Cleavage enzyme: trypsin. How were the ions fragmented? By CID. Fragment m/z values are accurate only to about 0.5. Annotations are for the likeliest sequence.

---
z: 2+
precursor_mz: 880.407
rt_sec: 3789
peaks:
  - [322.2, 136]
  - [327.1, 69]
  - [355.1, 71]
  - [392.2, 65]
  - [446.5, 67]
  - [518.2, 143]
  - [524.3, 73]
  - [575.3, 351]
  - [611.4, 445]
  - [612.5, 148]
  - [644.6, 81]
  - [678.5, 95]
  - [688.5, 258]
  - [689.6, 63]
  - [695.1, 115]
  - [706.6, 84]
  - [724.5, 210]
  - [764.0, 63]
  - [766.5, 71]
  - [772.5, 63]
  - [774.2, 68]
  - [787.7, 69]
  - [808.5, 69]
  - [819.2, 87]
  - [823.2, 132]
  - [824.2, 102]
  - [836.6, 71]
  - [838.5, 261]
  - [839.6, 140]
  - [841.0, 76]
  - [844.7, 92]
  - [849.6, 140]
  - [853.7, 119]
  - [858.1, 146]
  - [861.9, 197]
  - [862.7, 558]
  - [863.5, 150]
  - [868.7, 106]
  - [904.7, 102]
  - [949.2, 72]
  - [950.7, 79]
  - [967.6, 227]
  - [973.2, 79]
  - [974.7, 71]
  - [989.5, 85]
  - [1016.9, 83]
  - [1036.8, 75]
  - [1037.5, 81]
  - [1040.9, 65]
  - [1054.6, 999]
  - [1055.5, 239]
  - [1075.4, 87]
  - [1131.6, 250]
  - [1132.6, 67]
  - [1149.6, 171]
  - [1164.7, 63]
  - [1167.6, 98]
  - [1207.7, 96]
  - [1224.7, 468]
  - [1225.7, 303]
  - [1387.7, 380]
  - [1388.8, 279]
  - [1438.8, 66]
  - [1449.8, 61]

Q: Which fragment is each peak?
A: 322.2: y2 | 524.3: y4 | 611.4: y5 | 724.5: y6 | 838.5: y7 | 967.6: y8 | 1054.6: y9 | 1167.6: y10 | 1224.7: y11 | 1387.7: y12 | 772.5: y14++ | 1149.6: b11 | 1438.8: b14 | 1037.5: y9-NH3 | 1207.7: y11-NH3 | 355.1: b4-H2O | 518.2: b5-H2O | 575.3: b6-H2O | 688.5: b7-H2O | 1131.6: b11-H2O | 678.5: a7 | 612.5: y5 13C | 689.6: b7-H2O 13C | 839.6: y7 13C | 1055.5: y9 13C | 1225.7: y11 13C | 1388.8: y12 13C

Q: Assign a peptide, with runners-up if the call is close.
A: ESGVYGLSENISSDFR - 0.99